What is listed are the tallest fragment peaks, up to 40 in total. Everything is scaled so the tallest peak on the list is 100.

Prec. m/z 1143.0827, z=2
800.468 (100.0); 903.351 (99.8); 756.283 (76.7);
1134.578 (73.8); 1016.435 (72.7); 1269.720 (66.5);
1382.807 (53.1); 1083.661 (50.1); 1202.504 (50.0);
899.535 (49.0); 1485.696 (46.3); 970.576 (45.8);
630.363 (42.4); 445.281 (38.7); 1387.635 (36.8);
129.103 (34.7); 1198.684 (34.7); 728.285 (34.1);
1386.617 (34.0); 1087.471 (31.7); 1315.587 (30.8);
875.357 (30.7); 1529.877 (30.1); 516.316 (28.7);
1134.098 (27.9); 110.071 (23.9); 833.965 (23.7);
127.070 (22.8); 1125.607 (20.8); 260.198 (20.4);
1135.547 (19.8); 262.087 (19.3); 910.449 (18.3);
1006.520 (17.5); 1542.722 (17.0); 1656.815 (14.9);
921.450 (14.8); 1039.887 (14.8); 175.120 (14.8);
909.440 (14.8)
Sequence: SGETEDHFIADLAVGLNAGQIK
Conf.: 99%
PTMs: none
Mass error: +7.6 ppm
Explained intensity: 84%
Bonds covered: 15 of 21
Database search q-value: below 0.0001
Observed mass: 2284.151 Da
Residues the ladder does not order: S1-E3, T4-D6, G19-Q20, I21-K22
Fragment annotation: 110.071 = Imm-H, 129.103 = y1-18, 260.198 = y2, 445.281 = y4, 516.316 = y5, 630.363 = y6, 728.285 = a7, 756.283 = b7, 800.468 = y8, 833.965 = y16(2+), 875.357 = a8, 899.535 = y9, 903.351 = b8, 970.576 = y10, 1006.520 = y19(2+), 1016.435 = b9, 1083.661 = y11, 1087.471 = b10, 1134.578 = prec-17(2+), 1198.684 = y12, 1202.504 = b11, 1269.720 = y13, 1315.587 = b12, 1382.807 = y14, 1386.617 = b13, 1485.696 = b14, 1529.877 = y15, 1542.722 = b15

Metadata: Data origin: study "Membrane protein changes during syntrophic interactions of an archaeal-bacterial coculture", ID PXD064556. The study's record names Nitratidesulfovibrio vulgaris str. Hildenborough and Methanococcus maripaludis S2. Sample details: material: whole cells; medium: CCMA medium, anaerobic, 37 °C; time: stationary phase. The peptides come from proteins digested with trypsin. Instrument: Orbitrap Exploris 480, HCD.